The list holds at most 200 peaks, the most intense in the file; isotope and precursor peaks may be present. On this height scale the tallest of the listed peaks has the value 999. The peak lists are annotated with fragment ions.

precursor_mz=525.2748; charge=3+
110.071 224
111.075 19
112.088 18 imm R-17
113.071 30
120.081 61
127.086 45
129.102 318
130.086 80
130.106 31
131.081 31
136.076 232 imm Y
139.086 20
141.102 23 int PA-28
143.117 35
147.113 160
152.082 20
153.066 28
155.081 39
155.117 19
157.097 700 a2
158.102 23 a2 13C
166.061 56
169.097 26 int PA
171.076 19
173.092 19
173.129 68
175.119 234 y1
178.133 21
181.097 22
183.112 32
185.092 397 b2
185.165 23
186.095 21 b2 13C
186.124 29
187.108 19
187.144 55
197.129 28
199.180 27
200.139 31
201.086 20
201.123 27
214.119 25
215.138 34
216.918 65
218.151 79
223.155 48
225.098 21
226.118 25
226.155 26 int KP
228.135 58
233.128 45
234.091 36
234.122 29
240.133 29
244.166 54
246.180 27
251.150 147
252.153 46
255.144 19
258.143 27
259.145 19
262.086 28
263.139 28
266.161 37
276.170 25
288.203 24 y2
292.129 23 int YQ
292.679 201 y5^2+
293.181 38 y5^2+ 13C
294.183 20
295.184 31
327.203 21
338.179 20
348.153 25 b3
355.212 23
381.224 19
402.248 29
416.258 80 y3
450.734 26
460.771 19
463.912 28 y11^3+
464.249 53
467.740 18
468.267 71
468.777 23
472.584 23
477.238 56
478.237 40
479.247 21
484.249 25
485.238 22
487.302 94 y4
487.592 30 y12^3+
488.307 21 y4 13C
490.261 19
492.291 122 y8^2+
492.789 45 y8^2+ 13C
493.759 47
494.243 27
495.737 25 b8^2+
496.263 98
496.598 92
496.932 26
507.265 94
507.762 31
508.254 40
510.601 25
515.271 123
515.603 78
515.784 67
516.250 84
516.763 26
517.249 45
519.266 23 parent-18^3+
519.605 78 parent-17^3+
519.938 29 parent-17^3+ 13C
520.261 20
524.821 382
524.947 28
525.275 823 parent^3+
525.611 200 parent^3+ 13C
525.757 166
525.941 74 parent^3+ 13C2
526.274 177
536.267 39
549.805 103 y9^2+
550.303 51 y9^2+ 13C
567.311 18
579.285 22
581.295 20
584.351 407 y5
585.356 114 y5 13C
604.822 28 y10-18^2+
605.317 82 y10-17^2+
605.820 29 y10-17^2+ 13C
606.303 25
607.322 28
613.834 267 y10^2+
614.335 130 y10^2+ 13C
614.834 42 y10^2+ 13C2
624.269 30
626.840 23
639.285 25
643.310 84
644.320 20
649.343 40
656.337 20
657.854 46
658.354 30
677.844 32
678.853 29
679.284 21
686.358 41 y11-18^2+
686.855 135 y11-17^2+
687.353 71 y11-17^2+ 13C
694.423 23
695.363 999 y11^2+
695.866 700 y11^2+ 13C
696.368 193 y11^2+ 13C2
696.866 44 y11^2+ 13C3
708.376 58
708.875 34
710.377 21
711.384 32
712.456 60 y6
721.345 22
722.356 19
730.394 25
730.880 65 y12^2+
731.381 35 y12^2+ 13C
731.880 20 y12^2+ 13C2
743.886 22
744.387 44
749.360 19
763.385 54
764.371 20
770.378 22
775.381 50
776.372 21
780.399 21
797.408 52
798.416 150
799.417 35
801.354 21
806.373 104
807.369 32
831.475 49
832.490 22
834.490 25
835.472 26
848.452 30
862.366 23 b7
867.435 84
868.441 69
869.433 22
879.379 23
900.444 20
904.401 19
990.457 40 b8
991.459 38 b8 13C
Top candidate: [Delta:H(2)C(2)]-SAYQDRDKPAQIR
Probability: 70%

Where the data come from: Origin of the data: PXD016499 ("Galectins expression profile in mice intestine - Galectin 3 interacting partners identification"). organism=Mus musculus. Sample conditions: strain: C57BL/6; material: jejunum enterocytes. The digestion used trypsin. The experiment used HCD for fragmentation.